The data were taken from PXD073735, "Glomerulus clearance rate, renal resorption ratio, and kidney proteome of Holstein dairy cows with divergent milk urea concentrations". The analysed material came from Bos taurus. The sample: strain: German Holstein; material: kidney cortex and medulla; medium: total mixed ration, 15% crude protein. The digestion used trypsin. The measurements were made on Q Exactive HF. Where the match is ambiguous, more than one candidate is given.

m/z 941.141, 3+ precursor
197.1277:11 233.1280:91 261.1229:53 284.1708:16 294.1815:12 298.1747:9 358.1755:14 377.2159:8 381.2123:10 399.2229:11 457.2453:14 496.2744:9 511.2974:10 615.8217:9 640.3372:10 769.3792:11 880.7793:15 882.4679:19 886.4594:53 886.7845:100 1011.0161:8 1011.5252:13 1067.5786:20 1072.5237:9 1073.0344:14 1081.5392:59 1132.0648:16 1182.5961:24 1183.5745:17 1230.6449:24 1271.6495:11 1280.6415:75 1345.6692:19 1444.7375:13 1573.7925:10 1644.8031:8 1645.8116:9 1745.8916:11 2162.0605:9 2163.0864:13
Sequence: no peptide assigned